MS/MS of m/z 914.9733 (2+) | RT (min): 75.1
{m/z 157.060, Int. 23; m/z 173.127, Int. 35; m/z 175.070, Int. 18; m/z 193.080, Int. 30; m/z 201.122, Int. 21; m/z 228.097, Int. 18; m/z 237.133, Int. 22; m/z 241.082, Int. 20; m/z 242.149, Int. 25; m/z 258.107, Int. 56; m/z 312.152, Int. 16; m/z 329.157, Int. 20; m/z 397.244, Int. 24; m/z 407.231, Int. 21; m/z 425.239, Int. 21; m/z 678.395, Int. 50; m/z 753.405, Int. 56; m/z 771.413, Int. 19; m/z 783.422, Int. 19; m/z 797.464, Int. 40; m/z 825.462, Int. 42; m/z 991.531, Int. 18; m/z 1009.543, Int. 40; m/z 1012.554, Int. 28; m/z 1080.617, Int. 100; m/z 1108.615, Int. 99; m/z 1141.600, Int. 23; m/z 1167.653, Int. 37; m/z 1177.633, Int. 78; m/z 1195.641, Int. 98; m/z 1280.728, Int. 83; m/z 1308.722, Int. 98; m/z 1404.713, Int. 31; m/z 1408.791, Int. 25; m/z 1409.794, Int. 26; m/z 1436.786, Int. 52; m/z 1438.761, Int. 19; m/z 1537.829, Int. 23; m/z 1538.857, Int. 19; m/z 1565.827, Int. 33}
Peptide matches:
1) (-17.03)-QLSLPRFPSVSLQEASS | secure
Modified residues: cyclisation to pyroglutamate on the N-terminus | Monoisotopic mass: 1827.9367 Da | Error: -2.5 ppm | Explained intensity: 82% | Backbone bonds with an ion: 11 of 16 | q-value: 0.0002 | Protein: Proline-rich protein 4 (PRR4, Q16378) | Position in protein: 101-117 | Taxon: Homo sapiens
Fragment annotation:
173.13	internal-LS-CO
175.07	y(2)-H2O
193.08	y(2)
201.12	internal-LS
242.15	internal-LQ
258.11	internal-QE
312.15	b(3)
397.24	a(4)
407.23	b(4)-H2O
425.24	b(4)
678.40	b(6)
783.42	b(14)²⁺
797.46	a(7)
825.46	b(7)
991.53	b(9)-H2O
1009.54	b(9)
1080.62	a(10)
1108.62	b(10)
1167.65	a(11)
1177.63	b(11)-H2O
1195.64	b(11)
1280.73	a(12)
1308.72	b(12)
1404.71	y(13)
1408.79	a(13)
1409.79	a(13) 13C
1436.79	b(13)
1537.83	a(14)
1565.83	b(14)

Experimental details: The biological material was derived from Homo sapiens. No protease digestion was performed before the peptides were measured. The instrument in this experiment was Orbitrap Eclipse; ions were fragmented by HCD.